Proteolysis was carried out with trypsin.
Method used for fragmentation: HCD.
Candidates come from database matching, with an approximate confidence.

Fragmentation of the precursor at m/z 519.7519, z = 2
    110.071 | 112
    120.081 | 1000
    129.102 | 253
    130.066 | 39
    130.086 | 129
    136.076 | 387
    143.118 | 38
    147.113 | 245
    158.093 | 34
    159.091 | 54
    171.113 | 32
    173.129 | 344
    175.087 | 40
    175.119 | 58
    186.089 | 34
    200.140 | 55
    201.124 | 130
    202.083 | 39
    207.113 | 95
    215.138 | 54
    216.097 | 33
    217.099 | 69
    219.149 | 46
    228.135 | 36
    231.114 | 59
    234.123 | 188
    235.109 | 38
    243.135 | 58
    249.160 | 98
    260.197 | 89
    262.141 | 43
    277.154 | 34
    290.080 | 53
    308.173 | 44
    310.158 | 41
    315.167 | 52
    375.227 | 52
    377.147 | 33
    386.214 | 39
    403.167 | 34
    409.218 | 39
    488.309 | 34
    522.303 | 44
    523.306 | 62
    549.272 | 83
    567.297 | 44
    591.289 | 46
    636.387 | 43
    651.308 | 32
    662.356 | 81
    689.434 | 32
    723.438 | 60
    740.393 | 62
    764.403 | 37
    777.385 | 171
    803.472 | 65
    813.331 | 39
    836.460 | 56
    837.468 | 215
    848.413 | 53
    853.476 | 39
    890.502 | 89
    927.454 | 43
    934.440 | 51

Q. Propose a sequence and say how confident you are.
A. NFDIC(+57.02)EIK 0.99

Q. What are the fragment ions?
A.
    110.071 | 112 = none
    120.081 | 1000 = imm. F
    129.102 | 253 = y1-H2O
    130.066 | 39 = none
    130.086 | 129 = y1-NH3
    136.076 | 387 = none
    143.118 | 38 = none
    147.113 | 245 = y1
    158.093 | 34 = none
    159.091 | 54 = none
    171.113 | 32 = none
    173.129 | 344 = none
    175.087 | 40 = none
    175.119 | 58 = none
    186.089 | 34 = none
    200.140 | 55 = none
    201.124 | 130 = none
    202.083 | 39 = none
    207.113 | 95 = none
    215.138 | 54 = none
    216.097 | 33 = none
    217.099 | 69 = none
    219.149 | 46 = none
    228.135 | 36 = none
    231.114 | 59 = none
    234.123 | 188 = a2
    235.109 | 38 = none
    243.135 | 58 = none
    249.160 | 98 = none
    260.197 | 89 = y2
    262.141 | 43 = none
    277.154 | 34 = none
    290.080 | 53 = none
    308.173 | 44 = none
    310.158 | 41 = none
    315.167 | 52 = none
    375.227 | 52 = none
    377.147 | 33 = b3
    386.214 | 39 = none
    403.167 | 34 = int(IC(+57.02)E)
    409.218 | 39 = none
    488.309 | 34 = none
    522.303 | 44 = none
    523.306 | 62 = none
    549.272 | 83 = y4
    567.297 | 44 = none
    591.289 | 46 = none
    636.387 | 43 = none
    651.308 | 32 = none
    662.356 | 81 = y5
    689.434 | 32 = none
    723.438 | 60 = none
    740.393 | 62 = none
    764.403 | 37 = none
    777.385 | 171 = y6
    803.472 | 65 = none
    813.331 | 39 = none
    836.460 | 56 = none
    837.468 | 215 = none
    848.413 | 53 = none
    853.476 | 39 = none
    890.502 | 89 = none
    927.454 | 43 = none
    934.440 | 51 = none
Looks chimeric with: SINSLIYAR (2+, m/z 518.79): 175.119 y1, 201.124 b2, 315.167 b3, 409.218 y3, 522.303 y4, 836.460 y7